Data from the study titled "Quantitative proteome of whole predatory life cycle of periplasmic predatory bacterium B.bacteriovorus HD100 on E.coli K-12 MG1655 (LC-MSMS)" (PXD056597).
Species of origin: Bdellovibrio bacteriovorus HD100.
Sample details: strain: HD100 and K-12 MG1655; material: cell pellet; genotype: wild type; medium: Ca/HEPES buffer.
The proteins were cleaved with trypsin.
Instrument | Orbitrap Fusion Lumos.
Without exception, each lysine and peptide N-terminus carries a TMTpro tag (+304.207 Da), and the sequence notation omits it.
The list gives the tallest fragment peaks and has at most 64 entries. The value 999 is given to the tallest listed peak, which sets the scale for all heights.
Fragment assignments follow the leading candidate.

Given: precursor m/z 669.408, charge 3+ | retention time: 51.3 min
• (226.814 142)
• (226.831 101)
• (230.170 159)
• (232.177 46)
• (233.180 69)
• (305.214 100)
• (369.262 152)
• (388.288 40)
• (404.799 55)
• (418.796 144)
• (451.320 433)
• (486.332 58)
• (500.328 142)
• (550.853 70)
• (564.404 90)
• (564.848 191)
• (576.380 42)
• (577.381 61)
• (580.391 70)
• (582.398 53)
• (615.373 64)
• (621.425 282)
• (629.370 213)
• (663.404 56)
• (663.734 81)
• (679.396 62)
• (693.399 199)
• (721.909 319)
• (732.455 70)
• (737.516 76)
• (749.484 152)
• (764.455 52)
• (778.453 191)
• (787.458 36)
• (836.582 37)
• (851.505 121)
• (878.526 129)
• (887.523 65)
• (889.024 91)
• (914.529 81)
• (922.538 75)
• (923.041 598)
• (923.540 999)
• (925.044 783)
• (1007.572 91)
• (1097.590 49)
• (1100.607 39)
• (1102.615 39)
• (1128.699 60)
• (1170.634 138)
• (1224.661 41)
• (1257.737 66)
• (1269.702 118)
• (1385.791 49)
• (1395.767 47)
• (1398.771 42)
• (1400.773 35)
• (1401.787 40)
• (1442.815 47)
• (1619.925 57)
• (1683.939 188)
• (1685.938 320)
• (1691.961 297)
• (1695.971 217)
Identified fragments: [(451.320, "y1 +K"), (564.404, "y2 +I"), (621.425, "y3 +G"), (749.484, "y4 +Q"), (878.526, "y5 +E"), (1007.572, "y6 +E"), (1170.634, "y7 +Y"), (1269.702, "y8 +V"), (737.516, "b1 +K"), (369.262, "b1^2"), (836.582, "b2 +V"), (418.796, "b2^2"), (500.328, "b3^2 +Y"), (1128.699, "b4 +E"), (564.848, "b4^2"), (1257.737, "b5 +E"), (629.370, "b5^2"), (1385.791, "b6 +Q"), (693.399, "b6^2"), (1442.815, "b7 +G"), (721.909, "b7^2"), (778.453, "b8^2 +I"), (732.455, "y4-17"), (663.404, "p-18^3"), (663.734, "p-17^3"), (305.214, "intact tag")]
Leading candidate: KVYEEQGIK (confidence 0.99)
PTMs: only the fixed ones
Elemental formula: C73[13C]21H155N15[15N]6O25
Calculated monoisotopic mass: 2005.2030 Da
Matched intensity: 40%
Protein's organism: Bdellovibrio bacteriovorus